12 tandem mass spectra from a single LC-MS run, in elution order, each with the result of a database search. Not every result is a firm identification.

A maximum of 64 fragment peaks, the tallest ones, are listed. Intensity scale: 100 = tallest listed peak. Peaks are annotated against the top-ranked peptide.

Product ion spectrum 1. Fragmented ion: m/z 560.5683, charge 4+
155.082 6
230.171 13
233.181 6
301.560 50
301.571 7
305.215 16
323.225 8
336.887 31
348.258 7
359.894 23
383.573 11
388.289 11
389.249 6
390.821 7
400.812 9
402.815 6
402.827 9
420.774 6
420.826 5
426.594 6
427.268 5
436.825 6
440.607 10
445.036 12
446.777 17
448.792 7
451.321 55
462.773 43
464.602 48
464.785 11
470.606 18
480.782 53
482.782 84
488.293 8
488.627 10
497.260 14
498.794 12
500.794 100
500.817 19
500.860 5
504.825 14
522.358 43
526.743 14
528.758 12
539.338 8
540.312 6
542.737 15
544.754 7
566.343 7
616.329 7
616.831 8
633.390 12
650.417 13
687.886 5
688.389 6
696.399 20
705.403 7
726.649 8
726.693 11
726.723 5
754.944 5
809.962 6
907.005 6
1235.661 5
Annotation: y1+ (451.321) | y2+ (522.358) | y3+ (650.417) | b3++ (504.825) | b3+++ (336.887) | b7+++ (497.260) | y3-NH3+ (633.390) | b4-H3PO4++ (539.338) | b7-H3PO4++ (696.399) | b9-H3PO4++ (809.962) | tag ion (305.215)
ID: (+304.21)-RK(+304.21)DS(+79.97)AQDVQAK(+304.21) via the M+1 peak (near certain, 99%)
Backbone bonds with an ion: 5 of 10
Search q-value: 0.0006

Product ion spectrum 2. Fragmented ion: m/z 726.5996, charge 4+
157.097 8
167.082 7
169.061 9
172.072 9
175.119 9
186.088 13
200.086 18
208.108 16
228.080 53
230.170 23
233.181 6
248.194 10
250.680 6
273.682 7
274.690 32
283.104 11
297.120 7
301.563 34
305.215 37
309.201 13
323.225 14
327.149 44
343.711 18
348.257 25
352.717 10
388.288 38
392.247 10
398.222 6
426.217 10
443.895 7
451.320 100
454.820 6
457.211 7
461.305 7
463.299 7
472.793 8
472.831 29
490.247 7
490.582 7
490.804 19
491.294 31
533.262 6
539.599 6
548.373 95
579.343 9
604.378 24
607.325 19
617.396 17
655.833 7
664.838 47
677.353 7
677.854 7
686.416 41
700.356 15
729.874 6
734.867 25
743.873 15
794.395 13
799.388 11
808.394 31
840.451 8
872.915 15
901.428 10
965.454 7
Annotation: y1+ (451.320) | y2+ (548.373) | y2++ (274.690) | b1+ (491.294) | b2+ (604.378) | b8++ (607.325) | b9++ (664.838) | b10++ (700.356) | b11++ (743.873) | b12++ (808.394) | b13++ (872.915) | b14++ (901.428) | b15++ (965.454) | y3-H3PO4+ (617.396) | y3-H3PO4++ (309.201) | y4-H3PO4++ (352.717) | b9-H2O++ (655.833) | b11-H2O++ (734.867) | b12-H2O++ (799.388) | a1+ (463.299) | internal NG (172.072) | internal GQ (186.088) | tag ion (305.215)
ID: (+304.21)-WLHSGRGDDASEEGQNGSS(+79.97)PK(+304.21) via the M+1 peak (near certain, 98%)
Backbone bonds with an ion: 12 of 20

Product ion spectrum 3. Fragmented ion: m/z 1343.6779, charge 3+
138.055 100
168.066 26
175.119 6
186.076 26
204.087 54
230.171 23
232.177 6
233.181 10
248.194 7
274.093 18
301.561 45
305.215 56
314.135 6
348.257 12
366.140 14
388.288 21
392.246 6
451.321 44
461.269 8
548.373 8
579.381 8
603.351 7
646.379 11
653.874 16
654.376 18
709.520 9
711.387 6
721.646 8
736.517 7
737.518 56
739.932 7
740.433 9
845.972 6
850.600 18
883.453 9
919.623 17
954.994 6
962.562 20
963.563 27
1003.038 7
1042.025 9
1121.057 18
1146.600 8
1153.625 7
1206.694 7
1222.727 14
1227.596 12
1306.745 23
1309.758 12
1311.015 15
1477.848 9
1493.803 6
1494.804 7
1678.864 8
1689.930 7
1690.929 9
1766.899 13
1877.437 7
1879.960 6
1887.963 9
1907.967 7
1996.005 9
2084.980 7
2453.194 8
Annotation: y1+ (451.321) | y2+ (579.381) | y6+ (962.562) | y8++ (603.351) | y9+ (1306.745) | y9++ (653.874) | y10++ (711.387) | y13+ (1678.864) | y14++ (883.453) | y16+ (1907.967) | b1+ (737.518) | b2+ (850.600) | b3-H2O+ (919.623) | b6-H2O+ (1222.727) | b7-H3PO4+ (1309.758) | b9-H3PO4+ (1477.848) | b11-H3PO4+ (1689.930) | a1+ (709.520) | internal PDT (314.135) | tag ion (305.215) | y9++ isotope (654.376) | y6+ isotope (963.563) | b11-H3PO4+ isotope (1690.929)
ID: (+304.21)-K(+304.21)LSSSES(+79.97)PAPDTGSSAASGEADTSRPGTQQK(+304.21) via the M+2 peak (toss-up, 40%); (+304.21)-K(+304.21)LS(+79.97)SSESPAPDTGSSAASGEADTSRPGTQQK(+304.21) via the M+2 peak (long shot, 25%); (+304.21)-K(+304.21)LSS(+79.97)SESPAPDTGSSAASGEADTSRPGTQQK(+304.21) via the M+2 peak (long shot, 10%); (+304.21)-K(+304.21)LSSS(+79.97)ESPAPDTGSSAASGEADTSRPGTQQK(+304.21) via the M+2 peak (long shot, 10%)

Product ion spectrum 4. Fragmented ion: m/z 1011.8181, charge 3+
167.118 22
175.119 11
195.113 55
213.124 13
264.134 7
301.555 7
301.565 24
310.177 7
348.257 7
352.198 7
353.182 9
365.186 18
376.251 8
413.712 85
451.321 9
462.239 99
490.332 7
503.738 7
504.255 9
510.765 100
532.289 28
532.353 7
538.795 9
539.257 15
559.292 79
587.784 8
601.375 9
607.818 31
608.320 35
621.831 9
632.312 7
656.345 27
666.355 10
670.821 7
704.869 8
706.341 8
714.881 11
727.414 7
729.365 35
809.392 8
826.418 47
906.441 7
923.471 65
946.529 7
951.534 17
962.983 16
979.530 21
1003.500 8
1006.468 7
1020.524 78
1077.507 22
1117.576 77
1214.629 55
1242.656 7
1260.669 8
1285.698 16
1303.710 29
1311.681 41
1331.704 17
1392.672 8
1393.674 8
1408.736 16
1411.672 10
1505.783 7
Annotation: y1+ (175.119) | y20++ (1006.468) | b5+ (826.418) | b6+ (923.471) | b7+ (1020.524) | y6-NH3+ (656.345) | y15-H3PO4+ (1408.736) | y15-H3PO4++ (704.869)
ID: (+304.21)-SM(+15.99)SSIPPYPASSLAGSS(+79.97)PPGSGRSTPR via the M+2 peak (long shot, 15%); (+304.21)-SM(+15.99)SSIPPYPASSLAGSSPPGS(+79.97)GRSTPR via the M+2 peak (long shot, 10%); (+304.21)-SM(+15.99)SSIPPYPASSLAGS(+79.97)SPPGSGRSTPR via the M+2 peak (long shot, 5%)

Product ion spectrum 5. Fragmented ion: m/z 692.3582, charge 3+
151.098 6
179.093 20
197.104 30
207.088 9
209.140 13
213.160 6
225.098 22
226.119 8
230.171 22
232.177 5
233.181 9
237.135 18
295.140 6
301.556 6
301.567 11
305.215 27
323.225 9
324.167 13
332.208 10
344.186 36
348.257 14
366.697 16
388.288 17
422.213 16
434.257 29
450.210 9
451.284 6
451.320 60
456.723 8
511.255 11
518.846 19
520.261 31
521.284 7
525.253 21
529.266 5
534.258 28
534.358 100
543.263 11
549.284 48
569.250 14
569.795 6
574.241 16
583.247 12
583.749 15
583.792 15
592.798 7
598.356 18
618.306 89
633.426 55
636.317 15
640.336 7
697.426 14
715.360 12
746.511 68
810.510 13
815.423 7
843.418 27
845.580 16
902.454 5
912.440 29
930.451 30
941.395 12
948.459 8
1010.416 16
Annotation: y1+ (451.320) | y2+ (598.356) | y3+ (697.426) | y4+ (810.510) | b1+ (434.257) | b2+ (549.284) | b5+ (941.395) | b7++ (583.247) | y2-CH4SO+ (534.358) | y3-CH4SO+ (633.426) | y4-CH4SO+ (746.511) | y5-CH4SO+ (845.580) | b3-H3PO4+ (618.306) | b4-H3PO4+ (715.360) | b5-H3PO4+ (843.418) | b6-H3PO4+ (930.451) | b6-H2O+ (1010.416) | b7-H3PO4++ (534.258) | b7-H2O++ (574.241) | b8-H3PO4++ (583.792) | b9-H3PO4++ (640.336) | a2+ (521.284) | internal SHV (324.167) | internal PQSH (450.210) | tag ion (305.215) | b7++ isotope (583.749)
ID: (+304.21)-EDS(+79.97)PQSHVLVM(+15.99)K(+304.21) via the M+1 peak (very likely, 95%)
Backbone bonds with an ion: 8 of 11

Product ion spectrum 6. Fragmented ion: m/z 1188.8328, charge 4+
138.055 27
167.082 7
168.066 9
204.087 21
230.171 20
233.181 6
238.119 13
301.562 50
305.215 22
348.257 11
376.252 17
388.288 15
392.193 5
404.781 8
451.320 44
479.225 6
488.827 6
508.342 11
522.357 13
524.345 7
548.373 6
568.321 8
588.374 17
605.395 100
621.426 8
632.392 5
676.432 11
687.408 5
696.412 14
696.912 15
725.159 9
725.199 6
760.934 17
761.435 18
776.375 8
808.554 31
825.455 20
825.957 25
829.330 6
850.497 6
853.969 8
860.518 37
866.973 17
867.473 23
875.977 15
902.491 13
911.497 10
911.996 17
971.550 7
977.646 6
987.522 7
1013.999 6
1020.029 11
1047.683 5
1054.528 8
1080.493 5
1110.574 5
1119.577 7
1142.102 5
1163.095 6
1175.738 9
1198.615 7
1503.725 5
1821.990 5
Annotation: y1+ (451.320) | y2+ (508.342) | y3+ (605.395) | y4+ (676.432) | y6+ (860.518) | b1+ (376.252) | b2+ (808.554) | b2++ (404.781) | b4++ (488.827) | b5+ (1047.683) | b5++ (524.345) | b6+ (1175.738) | b6++ (588.374) | b8++ (696.412) | b9++ (760.934) | b10++ (825.455) | b11++ (875.977) | b12+ (1821.990) | b12++ (911.497) | y7-H2O+ (971.550) | y17-H3PO4++ (1020.029) | b8-H2O++ (687.408) | b11-H2O++ (866.973) | b11-NH3++ (867.473) | b12-H2O++ (902.491) | a1+ (348.257) | tag ion (305.215) | b8++ isotope (696.912) | b9++ isotope (761.435) | b10++ isotope (825.957) | b12++ isotope (911.996)
ID: (+304.21)-AK(+304.21)PAAQSEEETATSPAASPT(+79.97)PQSAERS(+79.97)PSQEPSAPGK(+304.21) via the M+2 peak (long shot, 15%); (+304.21)-AK(+304.21)PAAQSEEETATS(+79.97)PAASPTPQSAERS(+79.97)PSQEPSAPGK(+304.21) via the M+2 peak (long shot, 15%); (+304.21)-AK(+304.21)PAAQSEEETATSPAAS(+79.97)PTPQSAERS(+79.97)PSQEPSAPGK(+304.21) via the M+2 peak (long shot, 15%)

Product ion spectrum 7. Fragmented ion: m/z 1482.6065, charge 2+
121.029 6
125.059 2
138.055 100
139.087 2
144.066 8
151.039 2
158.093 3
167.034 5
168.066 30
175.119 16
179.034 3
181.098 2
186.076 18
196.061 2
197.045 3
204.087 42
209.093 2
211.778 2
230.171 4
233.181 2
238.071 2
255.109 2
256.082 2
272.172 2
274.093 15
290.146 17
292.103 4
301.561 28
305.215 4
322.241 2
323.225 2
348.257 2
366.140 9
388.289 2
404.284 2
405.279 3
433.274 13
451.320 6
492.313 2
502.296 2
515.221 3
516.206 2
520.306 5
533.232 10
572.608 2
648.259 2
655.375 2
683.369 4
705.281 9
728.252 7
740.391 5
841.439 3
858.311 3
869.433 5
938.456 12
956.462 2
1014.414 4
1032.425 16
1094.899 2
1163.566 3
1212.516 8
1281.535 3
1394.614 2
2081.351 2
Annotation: y1+ (175.119) | y2+ (290.146) | y4+ (533.232) | y5+ (648.259) | y6+ (705.281) | y9+ (1032.425) | b1+ (433.274) | b2+ (520.306) | b3+ (683.369) | b4+ (740.391) | b5+ (869.433) | y1-NH3+ (158.093) | y4-H2O+ (515.221) | y4-NH3+ (516.206) | y9-H2O+ (1014.414) | y11-H3PO4+ (1212.516) | b2-H2O+ (502.296) | b6-H3PO4+ (938.456) | b8-H3PO4+ (1163.566) | a1+ (405.279) | a2+ (492.313) | a3+ (655.375) | a5+ (841.439) | tag ion (305.215)
ID: (+304.21)-QSYGES(+79.97)PQLLS(+79.97)PT(+79.97)PTEGDQDDR (likely, 65%)

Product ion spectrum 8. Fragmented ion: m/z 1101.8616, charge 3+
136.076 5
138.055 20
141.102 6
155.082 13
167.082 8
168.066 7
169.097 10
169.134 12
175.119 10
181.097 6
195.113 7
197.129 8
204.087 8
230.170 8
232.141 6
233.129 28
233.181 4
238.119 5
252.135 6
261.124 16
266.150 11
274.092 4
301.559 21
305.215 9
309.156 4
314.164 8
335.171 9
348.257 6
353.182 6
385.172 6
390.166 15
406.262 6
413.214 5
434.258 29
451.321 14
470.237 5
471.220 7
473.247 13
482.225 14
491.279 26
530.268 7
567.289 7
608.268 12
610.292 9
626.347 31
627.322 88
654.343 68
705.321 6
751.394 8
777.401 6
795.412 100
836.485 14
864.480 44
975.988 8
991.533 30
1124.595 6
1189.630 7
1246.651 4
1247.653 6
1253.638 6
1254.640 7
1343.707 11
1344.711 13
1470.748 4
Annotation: y1+ (175.119) | y2+ (232.141) | y5+ (473.247) | y6+ (530.268) | y7+ (627.322) | y7++ (314.164) | y9+ (795.412) | y11+ (991.533) | y13+ (1189.630) | y14+ (1246.651) | y15+ (1343.707) | b1+ (434.258) | b2+ (491.279) | b3+ (654.343) | b4+ (751.394) | b5+ (864.480) | b7+ (1124.595) | b8+ (1253.638) | y7-NH3+ (610.292) | y9-H2O+ (777.401) | y22-H3PO4++ (975.988) | a1+ (406.262) | a3+ (626.347) | a5+ (836.485) | internal PA-CO (141.102) | internal PG (155.082) | internal PA (169.097) | internal PV-CO (169.134) | internal PP (195.113) | internal PV (197.129) | internal YP-CO (233.129) | internal PGP (252.135) | internal YP (261.124) | internal PPA (266.150) | internal PGPG (309.156) | internal PGPT (353.182) | internal PATD (385.172) | internal PYE (390.166) | internal PPATD (482.225) | Imm-Y (136.076) | tag ion (305.215) | y14+ isotope (1247.653) | b8+ isotope (1254.640) | y15+ isotope (1344.711)
ID: (+304.21)-EGYPLPYEPPATDGS(+79.97)PGPTPVPAPGPGSGR via the M+2 peak (likely, 80%); (+304.21)-EGYPLPYEPPAT(+79.97)DGSPGPTPVPAPGPGSGR via the M+2 peak (long shot, 20%)

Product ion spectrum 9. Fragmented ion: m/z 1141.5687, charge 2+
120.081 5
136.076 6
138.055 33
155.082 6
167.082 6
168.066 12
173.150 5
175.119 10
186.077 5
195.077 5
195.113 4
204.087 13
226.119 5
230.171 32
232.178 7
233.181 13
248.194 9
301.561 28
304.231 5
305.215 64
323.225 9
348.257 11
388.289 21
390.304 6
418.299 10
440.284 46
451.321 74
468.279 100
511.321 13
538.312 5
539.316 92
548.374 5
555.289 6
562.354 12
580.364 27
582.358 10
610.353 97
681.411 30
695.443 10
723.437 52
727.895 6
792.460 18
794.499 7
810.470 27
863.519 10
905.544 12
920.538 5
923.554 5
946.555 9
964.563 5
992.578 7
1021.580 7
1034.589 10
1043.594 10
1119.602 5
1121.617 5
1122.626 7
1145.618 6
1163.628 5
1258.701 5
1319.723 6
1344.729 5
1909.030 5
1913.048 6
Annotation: y1+ (451.321) | y2+ (580.364) | y3+ (681.411) | y4+ (794.499) | b1+ (468.279) | b2+ (539.316) | b3+ (610.353) | b4+ (723.437) | b5+ (810.470) | b6+ (923.554) | y2-H2O+ (562.354) | y5-H3PO4+ (863.519) | y6-H3PO4+ (964.563) | b5-H2O+ (792.460) | b6-H2O+ (905.544) | b7-H3PO4+ (992.578) | b8-H3PO4+ (1121.617) | a1+ (440.284) | a2+ (511.321) | a3+ (582.358) | a4+ (695.443) | Imm-Y (136.076) | tag ion (305.215) | b8-H3PO4+ isotope (1122.626)
ID: (+304.21)-YAALSLS(+79.97)ETS(+79.97)LTEK(+304.21) via the M+1 peak (very likely, 90%); (+304.21)-YAALSLS(+79.97)ET(+79.97)SLTEK(+304.21) via the M+1 peak (long shot, 10%)
Backbone bonds with an ion: 10 of 13

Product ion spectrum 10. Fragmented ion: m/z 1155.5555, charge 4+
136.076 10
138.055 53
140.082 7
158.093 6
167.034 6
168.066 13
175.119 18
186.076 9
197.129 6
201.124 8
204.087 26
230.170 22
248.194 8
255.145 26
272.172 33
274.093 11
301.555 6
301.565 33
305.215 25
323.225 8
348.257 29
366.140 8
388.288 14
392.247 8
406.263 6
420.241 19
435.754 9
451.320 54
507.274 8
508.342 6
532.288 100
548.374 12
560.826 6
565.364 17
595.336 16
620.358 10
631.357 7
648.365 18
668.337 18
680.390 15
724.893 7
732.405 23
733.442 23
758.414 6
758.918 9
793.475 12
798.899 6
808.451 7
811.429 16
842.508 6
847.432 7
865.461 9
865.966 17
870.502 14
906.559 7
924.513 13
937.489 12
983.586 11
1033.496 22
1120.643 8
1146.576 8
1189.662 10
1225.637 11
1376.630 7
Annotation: y1+ (175.119) | y2+ (272.172) | y4+ (532.288) | y5+ (631.357) | y6+ (732.405) | y7+ (847.432) | y9+ (1033.496) | y10+ (1146.576) | y12+ (1376.630) | b1+ (420.241) | b2+ (507.274) | b3+ (620.358) | b4+ (733.442) | b5+ (870.502) | b5++ (435.754) | b6+ (983.586) | b7+ (1120.643) | b7++ (560.826) | y1-NH3+ (158.093) | y2-NH3+ (255.145) | b8-H3PO4+ (1189.662) | b8-H3PO4++ (595.336) | b11-H3PO4++ (758.414) | b11-NH3++ (798.899) | b13-H3PO4++ (865.461) | b15-H3PO4++ (937.489) | a1+ (392.247) | a5+ (842.508) | internal VP (197.129) | internal SI (201.124) | Imm-Y (136.076) | tag ion (305.215) | b11-H3PO4++ isotope (758.918) | b13-H3PO4++ isotope (865.966)
ID: (+304.21)-DSILHLHS(+79.97)PTQVDSGITDN(+0.98)GGGTLDVNIDDIGEDTVPYPR via the M+1 peak (toss-up, 50%); (+304.21)-DSILHLHS(+79.97)PTQVDSGITDNGGGTLDVNIDDIGEDTVPYPR via the M+2 peak (long shot, 35%); (+304.21)-DSILHLHS(+79.97)PTQVDSGITDNGGGTLDVN(+0.98)IDDIGEDTVPYPR via the M+1 peak (long shot, 5%)

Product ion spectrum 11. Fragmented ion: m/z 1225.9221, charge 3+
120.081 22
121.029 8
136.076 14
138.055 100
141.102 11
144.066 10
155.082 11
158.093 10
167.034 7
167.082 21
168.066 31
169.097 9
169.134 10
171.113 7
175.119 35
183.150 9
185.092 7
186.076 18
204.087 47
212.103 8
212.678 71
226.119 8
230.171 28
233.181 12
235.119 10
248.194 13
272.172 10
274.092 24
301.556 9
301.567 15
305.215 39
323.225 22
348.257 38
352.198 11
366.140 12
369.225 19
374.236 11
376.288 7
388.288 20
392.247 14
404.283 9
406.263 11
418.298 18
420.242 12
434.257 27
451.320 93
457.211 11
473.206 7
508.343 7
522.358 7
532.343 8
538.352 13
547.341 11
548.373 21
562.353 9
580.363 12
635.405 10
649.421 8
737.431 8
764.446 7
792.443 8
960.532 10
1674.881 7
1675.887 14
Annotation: y1+ (175.119) | y2+ (272.172) | y3+ (369.225) | y7+ (737.431) | y16+ (1674.881) | b1+ (434.257) | b2+ (547.341) | b5+ (792.443) | y1-NH3+ (158.093) | y3-NH3+ (352.198) | b7-H3PO4+ (960.532) | a1+ (406.263) | a5+ (764.446) | Imm-F (120.081) | Imm-Y (136.076) | tag ion (305.215) | y16+ isotope (1675.887)
ID: (+304.21)-ELSSAVS(+79.97)PPNLHSDT(+79.97)PTFSYASLAGPTIPPR via the M+2 peak (toss-up, 45%); (+304.21)-ELSSAVS(+79.97)PPNLHS(+79.97)DTPTFSYASLAGPTIPPR via the M+2 peak (long shot, 25%); (+304.21)-ELSSAVS(+79.97)PPN(+0.98)LHS(+79.97)DTPTFSYASLAGPTIPPR via the M+1 peak (long shot, 10%)

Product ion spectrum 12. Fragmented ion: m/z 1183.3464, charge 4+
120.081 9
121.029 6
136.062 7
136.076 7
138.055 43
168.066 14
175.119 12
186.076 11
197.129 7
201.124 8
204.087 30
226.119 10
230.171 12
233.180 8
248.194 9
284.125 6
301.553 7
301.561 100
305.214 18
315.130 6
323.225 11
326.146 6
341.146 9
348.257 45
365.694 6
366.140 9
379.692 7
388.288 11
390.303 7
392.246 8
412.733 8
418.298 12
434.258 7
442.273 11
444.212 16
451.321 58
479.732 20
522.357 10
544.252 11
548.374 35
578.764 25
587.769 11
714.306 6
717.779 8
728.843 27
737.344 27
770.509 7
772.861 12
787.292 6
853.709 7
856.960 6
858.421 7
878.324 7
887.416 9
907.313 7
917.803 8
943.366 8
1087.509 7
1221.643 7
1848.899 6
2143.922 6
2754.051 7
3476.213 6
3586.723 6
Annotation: y1+ (451.321) | y2+ (548.374) | b1+ (442.273) | b4++ (379.692) | b5+ (887.416) | b5++ (444.212) | b6++ (479.732) | b7+ (1087.509) | b7++ (544.252) | b8++ (587.769) | b11++ (737.344) | b12++ (772.861) | b8-H2O++ (578.764) | internal NEA (315.130) | Imm-F (120.081) | tag ion (305.214)
ID: (+304.21)-HSDNEAESLADALSSTTNILTSDLFEEEK(+304.21)QES(+79.97)PK(+304.21) via the M+2 peak (toss-up, 40%); (+304.21)-HSDNEAESLADALSS(+79.97)TTNILTSDLFEEEK(+304.21)QESPK(+304.21) via the M+2 peak (long shot, 10%); (+304.21)-HSDNEAESLADALSSTTNILTS(+79.97)DLFEEEK(+304.21)QESPK(+304.21) via the M+2 peak (long shot, 10%); (+304.21)-HSDNEAESLADALS(+79.97)STTNILTSDLFEEEK(+304.21)QESPK(+304.21) via the M+2 peak (long shot, 10%)

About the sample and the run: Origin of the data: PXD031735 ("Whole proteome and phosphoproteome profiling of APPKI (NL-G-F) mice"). The sample comes from Mus musculus. The protease here was trypsin. How were the spectra acquired? On Q Exactive HF, using HCD.